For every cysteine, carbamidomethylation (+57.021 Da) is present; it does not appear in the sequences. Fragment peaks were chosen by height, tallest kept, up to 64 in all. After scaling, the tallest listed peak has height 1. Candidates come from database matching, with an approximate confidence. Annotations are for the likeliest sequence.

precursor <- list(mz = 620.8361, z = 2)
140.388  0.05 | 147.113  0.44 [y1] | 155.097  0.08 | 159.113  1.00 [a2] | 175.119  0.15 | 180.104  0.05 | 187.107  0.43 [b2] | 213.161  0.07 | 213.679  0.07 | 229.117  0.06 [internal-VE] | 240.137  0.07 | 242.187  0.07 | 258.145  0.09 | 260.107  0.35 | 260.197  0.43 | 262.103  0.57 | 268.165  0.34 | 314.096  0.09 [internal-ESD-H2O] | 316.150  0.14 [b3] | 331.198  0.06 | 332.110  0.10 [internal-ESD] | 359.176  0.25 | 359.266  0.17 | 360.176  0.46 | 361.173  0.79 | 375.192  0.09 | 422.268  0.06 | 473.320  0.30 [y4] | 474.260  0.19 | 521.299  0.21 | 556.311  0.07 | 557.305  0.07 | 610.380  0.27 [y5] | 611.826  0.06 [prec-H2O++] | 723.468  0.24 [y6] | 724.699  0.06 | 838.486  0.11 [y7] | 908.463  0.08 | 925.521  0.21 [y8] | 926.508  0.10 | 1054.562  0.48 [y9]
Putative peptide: SVESDIHGLRK [0.99]
Modified residues: none | Molecular formula: C52H89N17O18 | Calculated monoisotopic mass: 1239.6571 Da | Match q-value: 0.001 | From protein: Keratin, type I cytoskeletal 18 (Krt18, Q5BJY9) | Position in protein: 170-180 | Organism: Rattus norvegicus | Residues whose order the peaks leave open: S1-V2, G8-R10

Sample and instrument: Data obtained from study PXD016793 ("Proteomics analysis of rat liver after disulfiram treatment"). Material from Rattus norvegicus was analysed. Sample details: strain: Sprague-Dawley; material: liver; treatment: disulfiram; dose: 100 mg/kg body weight; medium: standard diet; time: 12 weeks. The enzyme used for digestion was trypsin. Note that the data were acquired on Q Exactive with HCD fragmentation.